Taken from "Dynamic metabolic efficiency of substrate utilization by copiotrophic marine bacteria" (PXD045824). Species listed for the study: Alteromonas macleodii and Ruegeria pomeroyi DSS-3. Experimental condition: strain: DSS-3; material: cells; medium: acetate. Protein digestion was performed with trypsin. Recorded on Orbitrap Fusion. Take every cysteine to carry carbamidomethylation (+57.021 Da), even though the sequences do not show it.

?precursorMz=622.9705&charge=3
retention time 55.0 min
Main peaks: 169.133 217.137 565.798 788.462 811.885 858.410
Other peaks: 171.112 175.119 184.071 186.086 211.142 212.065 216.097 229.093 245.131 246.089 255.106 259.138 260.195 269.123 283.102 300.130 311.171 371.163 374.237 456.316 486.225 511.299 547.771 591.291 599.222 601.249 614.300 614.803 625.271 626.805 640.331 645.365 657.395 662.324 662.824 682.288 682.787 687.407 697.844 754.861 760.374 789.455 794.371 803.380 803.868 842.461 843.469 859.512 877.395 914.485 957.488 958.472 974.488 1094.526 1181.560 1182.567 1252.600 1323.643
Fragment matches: [(217.137, "a2"), (245.131, "b2"), (260.195, "y2"), (300.130, "internal NNA"), (371.163, "internal NNAA"), (374.237, "y3"), (511.299, "y4"), (547.771, "y9²⁺"), (591.291, "y10²⁺"), (626.805, "y11²⁺"), (640.331, "y5"), (662.324, "y12²⁺"), (662.824, "y12²⁺ isotope"), (697.844, "y13²⁺"), (754.861, "y14²⁺"), (803.380, "y15-NH3²⁺"), (811.885, "y15²⁺"), (858.410, "y7"), (877.395, "y16²⁺"), (957.488, "y8"), (1094.526, "y9"), (1181.560, "y10"), (1182.567, "y10 isotope"), (1252.600, "y11"), (1323.643, "y12")]
First choice: LMNNAAASHVSMEHNLK
Certainty: 99%
PTMs: none
Calculated monoisotopic mass: 1865.8876 Da
Mass error: +1.1 ppm
Share of listed intensity explained: 41%
Cleavages seen: 14 of 16
Source protein: Nodulation protein E (SPO1932, Q5LS38)
Species: Ruegeria pomeroyi
Order taken from the database: S11-M12, L16-K17